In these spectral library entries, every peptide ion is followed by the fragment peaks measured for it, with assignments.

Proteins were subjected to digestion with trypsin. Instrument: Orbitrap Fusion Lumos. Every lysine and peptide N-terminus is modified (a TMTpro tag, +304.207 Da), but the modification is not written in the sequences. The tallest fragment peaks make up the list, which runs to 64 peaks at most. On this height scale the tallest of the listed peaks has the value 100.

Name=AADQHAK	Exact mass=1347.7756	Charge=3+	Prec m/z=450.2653
mz I assignment
110.071 70 imm H
209.104 3 HA internal
220.119 5
221.103 10
226.819 19
230.170 12
248.114 5
249.098 16
293.195 4
296.199 3
297.202 3
305.215 8 intact tag
330.212 30 y3++
362.028 6
367.238 4
376.253 17 b1
385.236 15
385.729 18 y4-NH3++
388.287 6
391.709 6
400.224 7
414.220 12 b5++
447.289 21 b2
522.357 95 y2
560.311 5
562.316 100 b3
579.342 17
588.826 5
596.834 5
597.338 14
613.335 2
614.334 3
615.331 5
655.404 2
659.417 17 y3
662.381 15 a4
669.303 2
690.374 79 b4
725.327 2
745.385 4
770.453 4 y4-NH3
799.444 4 a5
827.430 3 b5
898.474 2 b6
964.505 3
1020.527 2
1021.522 2
1026.514 2
1036.547 5
1038.547 8
1040.546 4
Est. probability: 99%

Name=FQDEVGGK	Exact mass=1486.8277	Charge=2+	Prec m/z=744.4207
mz I assignment
226.822 30
230.170 30
233.185 2
243.383 2
272.172 3
305.214 18 intact tag
336.198 2
388.288 5
424.287 13 a1
451.320 13 y1
452.283 34 b1
477.022 2
507.306 2
508.341 17 y2
509.309 2
552.346 3 a2
564.361 3
565.362 66 y3
580.341 18 b2
597.366 2
638.356 2
664.431 27 y4
695.368 47 b3
735.416 8 prec-H2O++
735.907 3 prec-NH3++
775.464 8 y5-H2O
793.473 27 y5
796.416 8 a4
823.394 2
824.410 53 b4
862.416 2
863.423 3
879.419 2
881.437 2
895.482 11 a5
908.500 19 y6
923.477 39 b5
980.499 15 b6
1018.552 2 y7-H2O
1019.530 7
1026.502 2
1033.210 2
1036.558 19 y7
1037.525 9 b7
1054.548 2
1055.532 5
1101.544 2
1102.547 3
1155.920 2
1173.587 3
1177.593 5
1179.600 4
1183.631 16
1240.652 3
1255.667 3
1258.673 20
1313.687 7
1314.697 10
1315.701 12
1326.704 24
1328.699 8
1330.708 82
1332.714 100
1415.708 2
Est. probability: 99%